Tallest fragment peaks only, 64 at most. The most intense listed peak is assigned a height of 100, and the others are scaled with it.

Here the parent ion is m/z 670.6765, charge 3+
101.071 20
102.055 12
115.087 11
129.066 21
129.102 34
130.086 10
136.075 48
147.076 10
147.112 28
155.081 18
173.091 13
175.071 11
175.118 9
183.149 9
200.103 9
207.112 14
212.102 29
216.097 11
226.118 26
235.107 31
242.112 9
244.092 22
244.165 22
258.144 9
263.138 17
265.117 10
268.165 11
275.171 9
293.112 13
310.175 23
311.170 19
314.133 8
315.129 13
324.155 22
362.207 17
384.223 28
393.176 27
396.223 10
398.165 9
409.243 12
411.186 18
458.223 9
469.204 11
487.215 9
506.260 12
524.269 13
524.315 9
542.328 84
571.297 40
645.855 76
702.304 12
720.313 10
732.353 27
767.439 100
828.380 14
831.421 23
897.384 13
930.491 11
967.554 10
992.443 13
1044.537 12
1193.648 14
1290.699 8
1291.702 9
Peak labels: 147.112 (y1 +K); 275.171 (y2 +Q); 542.328 (y5 +PGL); 767.439 (y7 +PQ); 384.223 (y7^2); 967.554 (y9 +SL); 1193.648 (y11 +PE); 1290.699 (y12 +P); 645.855 (y12^2); 175.071 (b2 +SS); 720.313 (b8); 129.102 (y1-18); 130.086 (y1-17); 258.144 (y2-17); 244.092 (b3-18); 315.129 (b4-18); 487.215 (b6-18); 702.304 (b8-18); 897.384 (b10-17); 147.076 (a2); 268.165 (internal PGL); 314.133 (internal PES); 324.155 (internal PPE); 396.223 (internal QPGL); 411.186 (internal PPES); 524.269 (internal PPESL); 101.071 (Q immonium); 102.055 (E immonium); 1291.702 (y12+i)
Match: SSSATASQPPESLPQPGLQK
Chance of being right: 90%
Not ruled out: none in contention
PTMs: none
Calculated monoisotopic mass: 2009.0065 Da
Precursor error: +0.6 ppm
Explained intensity: 51%
Bond coverage: 8 of 19
Source protein: Protein PRRC2B (PRRC2B, Q5JSZ5)
Taxon: Homo sapiens

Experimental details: The sample derives from Homo sapiens. Sample conditions: method: strong cation exchange fractionation; extract: strong cation exchange peptide fraction; fraction: SCX fraction 2. For digestion, trypsin was used. Acquired with HCD fragmentation.